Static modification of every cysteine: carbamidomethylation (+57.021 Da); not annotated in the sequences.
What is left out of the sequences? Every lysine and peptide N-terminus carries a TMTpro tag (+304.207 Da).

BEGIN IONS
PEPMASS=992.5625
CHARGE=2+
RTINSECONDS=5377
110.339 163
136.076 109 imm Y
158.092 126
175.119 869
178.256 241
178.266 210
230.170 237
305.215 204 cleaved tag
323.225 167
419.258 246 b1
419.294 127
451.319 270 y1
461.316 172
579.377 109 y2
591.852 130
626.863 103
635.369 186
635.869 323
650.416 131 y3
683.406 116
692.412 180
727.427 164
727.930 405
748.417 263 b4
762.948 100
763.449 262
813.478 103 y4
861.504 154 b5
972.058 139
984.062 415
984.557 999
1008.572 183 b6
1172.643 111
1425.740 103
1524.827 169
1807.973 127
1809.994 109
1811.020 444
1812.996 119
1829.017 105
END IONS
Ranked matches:
1) NISELFYYAQK (prob. 0.90)
Modified residues: only the fixed ones; Error: +7.1 ppm; Matched intensity: 20%; Neutral mass: 1983.110 Da; Stretches of unproven order: I2-E4

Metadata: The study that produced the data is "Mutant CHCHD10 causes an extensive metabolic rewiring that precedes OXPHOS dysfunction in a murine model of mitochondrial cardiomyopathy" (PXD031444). Material from Mus musculus was analysed. Recorded for this sample: material: heart. Cleaved with trypsin. Precursors were fragmented using HCD; instrument: Orbitrap Fusion Lumos.